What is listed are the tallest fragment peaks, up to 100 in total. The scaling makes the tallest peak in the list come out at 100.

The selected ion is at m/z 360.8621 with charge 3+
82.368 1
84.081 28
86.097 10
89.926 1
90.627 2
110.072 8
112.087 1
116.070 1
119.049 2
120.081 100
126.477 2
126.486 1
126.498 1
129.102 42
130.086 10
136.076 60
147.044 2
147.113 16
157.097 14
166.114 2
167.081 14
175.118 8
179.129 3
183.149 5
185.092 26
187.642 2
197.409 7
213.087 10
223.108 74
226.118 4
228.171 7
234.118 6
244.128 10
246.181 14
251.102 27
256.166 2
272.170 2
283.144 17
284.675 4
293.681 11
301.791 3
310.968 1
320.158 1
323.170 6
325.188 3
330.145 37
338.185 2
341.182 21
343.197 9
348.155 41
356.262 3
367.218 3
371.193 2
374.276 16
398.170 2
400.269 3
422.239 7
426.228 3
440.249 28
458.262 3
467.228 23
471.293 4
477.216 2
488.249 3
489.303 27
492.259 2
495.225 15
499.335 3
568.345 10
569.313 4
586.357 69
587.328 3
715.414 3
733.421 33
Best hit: PSYFPDKVK [99%]
Elemental formula: C52H77N11O14; Precursor error: -0.6 ppm; Explained intensity: 86%; Protein: Rab GDP dissociation inhibitor (SMACR_01701, A0A8S9A132); Measured neutral mass: 1079.564 Da; Order not fixed by the main ion series: none
Peak labels: 84.081 K-NH3 immonium, 120.081 F immonium, 129.102 y1-H2O, 130.086 y1-NH3, 136.076 Y immonium, 147.113 y1, 157.097 a2, 167.081 b2-H2O, 179.129 y3-NH3++, 185.092 b2, 187.642 y3++, 213.087 internal PD, 223.108 internal SY-CO, 228.171 y2-H2O, 244.128 internal DK, 246.181 y2, 251.102 internal SY, 284.675 y5-H2O++, 293.681 y5++, 320.158 a3, 330.145 b3-H2O, 341.182 internal PDK, 343.197 internal DKV, 348.155 b3, 367.218 y6++, 374.276 y3, 398.170 internal SYF, 440.249 internal PDKV, 467.228 a4, 471.293 y4-H2O, 477.216 b4-H2O, 488.249 internal FPDK, 489.303 y4, 492.259 y8++, 495.225 b4, 568.345 y5-H2O, 586.357 y5, 715.414 y6-H2O, 733.421 y6

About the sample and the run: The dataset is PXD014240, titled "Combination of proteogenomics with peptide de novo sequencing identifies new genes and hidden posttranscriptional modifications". Biological source: Sordaria macrospora. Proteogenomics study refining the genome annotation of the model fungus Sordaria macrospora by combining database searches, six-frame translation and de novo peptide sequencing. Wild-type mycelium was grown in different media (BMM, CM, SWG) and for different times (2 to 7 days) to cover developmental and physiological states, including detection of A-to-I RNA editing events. Recorded for this sample: strain: R19027 (wild type); genotype: wild type; genome: PRJNA391581; material: mycelium; time: 7 days; medium: BMM liquid medium; method: trypsin digestion, pH 8. The proteins were cleaved with trypsin.